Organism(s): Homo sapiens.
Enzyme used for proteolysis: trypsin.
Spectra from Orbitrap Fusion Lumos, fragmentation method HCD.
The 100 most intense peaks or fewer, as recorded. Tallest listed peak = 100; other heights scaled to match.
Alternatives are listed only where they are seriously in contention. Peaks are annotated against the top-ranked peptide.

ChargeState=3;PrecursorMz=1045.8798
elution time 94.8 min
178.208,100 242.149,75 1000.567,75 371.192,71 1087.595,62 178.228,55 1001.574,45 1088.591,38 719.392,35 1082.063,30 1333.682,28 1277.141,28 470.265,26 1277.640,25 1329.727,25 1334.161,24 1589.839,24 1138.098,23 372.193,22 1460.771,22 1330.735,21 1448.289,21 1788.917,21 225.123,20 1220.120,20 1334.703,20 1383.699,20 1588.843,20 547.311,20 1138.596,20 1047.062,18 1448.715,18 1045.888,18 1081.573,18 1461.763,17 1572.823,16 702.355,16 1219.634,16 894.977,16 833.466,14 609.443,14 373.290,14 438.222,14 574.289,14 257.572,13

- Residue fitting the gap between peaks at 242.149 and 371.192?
  It works out to 129.043, which fits glutamate (E) (residue mass 129.043).

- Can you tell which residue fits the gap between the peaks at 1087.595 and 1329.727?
  Between the peaks lies a gap of 242.132, matching lysine (K) with a diglycine remnant of ubiquitin, for which the residue mass is 242.138.

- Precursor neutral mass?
  Neutral mass = 3 × (m/z − 1.00728) = 3134.618 Da.

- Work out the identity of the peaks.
  547.31: y5 | 719.39: y7 +TA | 1000.57: y10 +PAI | 1087.60: y11 +S | 1329.73: y12 +K[GG] | 1460.77: y13 +M | 1588.84: y14 +Q | 894.98: y16(2+) +SL | 1138.10: y21(2+) | 1219.63: y22(2+) +Y | 1277.14: y23(2+) +D | 1333.68: y24(2+) +L | 242.15: b2 +LQ | 371.19: b3 +E | 470.27: b4 +V | 225.12: b2-NH3 | 372.19: b3 isotope | 1001.57: y10 isotope | 1088.59: y11 isotope | 1138.60: y21(2+) isotope | 1277.64: y23(2+) isotope | 1330.74: y12 isotope | 1461.76: y13 isotope | 1589.84: y14 isotope

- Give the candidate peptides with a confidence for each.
  LQEVLDYLTNSASLQMK[GG]SPAITATLEGK (0.99)

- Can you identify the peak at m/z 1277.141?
  The peak at m/z 1277.141 is the ion y23(2+), which here means the last 23 residues (DYLTNSASLQMKSPAITATLEGK), charge 2+.

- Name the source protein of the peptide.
  NEDD8-activating enzyme E1 catalytic subunit (UBA3, Q8TBC4), residues 382 to 409.